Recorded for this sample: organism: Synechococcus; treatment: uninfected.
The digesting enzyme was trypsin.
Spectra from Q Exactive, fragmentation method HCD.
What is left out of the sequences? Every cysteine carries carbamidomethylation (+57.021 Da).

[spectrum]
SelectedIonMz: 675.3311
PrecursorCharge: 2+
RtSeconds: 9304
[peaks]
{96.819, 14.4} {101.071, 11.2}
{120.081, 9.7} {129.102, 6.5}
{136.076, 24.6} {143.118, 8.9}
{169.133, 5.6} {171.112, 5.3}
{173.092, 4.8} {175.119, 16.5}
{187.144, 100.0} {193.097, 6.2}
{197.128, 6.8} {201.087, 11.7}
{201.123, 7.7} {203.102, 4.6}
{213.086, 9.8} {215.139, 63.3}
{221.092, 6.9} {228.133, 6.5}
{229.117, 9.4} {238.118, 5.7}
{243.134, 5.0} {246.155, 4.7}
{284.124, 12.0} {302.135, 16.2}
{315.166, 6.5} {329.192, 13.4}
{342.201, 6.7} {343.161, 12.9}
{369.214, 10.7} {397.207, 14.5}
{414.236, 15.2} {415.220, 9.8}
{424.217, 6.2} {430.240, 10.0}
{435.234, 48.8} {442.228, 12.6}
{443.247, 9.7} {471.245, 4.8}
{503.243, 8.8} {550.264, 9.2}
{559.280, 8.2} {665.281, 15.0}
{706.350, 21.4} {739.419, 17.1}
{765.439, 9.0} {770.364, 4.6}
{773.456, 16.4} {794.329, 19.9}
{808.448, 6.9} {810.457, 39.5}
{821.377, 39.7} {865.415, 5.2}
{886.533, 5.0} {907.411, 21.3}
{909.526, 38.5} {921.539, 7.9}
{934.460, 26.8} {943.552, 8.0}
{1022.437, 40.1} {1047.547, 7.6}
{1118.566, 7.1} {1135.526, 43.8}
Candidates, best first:
1) TLLDLEDDPYR	very strong
Modifications: none | Chemical formula: C59H92N14O22 | Explained intensity: 47% | Backbone bonds with an ion: 8 of 10
Annotated peaks: 136.076 -> Y immonium | 175.119 -> y1 | 187.144 -> a2 | 197.128 -> b2-H2O | 201.123 -> LD-CO internal | 213.086 -> DP internal | 215.139 -> b2 | 229.117 -> LD internal | 243.134 -> LE internal | 342.201 -> LLD internal | 435.234 -> y3 | 443.247 -> b4 | 471.245 -> LDLE internal | 550.264 -> y4 | 665.281 -> y5 | 794.329 -> y6 | 907.411 -> y7 | 1022.437 -> y8 | 1135.526 -> y9
Probable co-eluting peptide: ETALLDFETPGR [z=2] - 302.135 -> b3 | 329.192 -> y3 | 415.220 -> b4 | 430.240 -> y4 | 559.280 -> y5 | 706.350 -> y6 | 821.377 -> y7 | 934.460 -> y8 | 1047.547 -> y9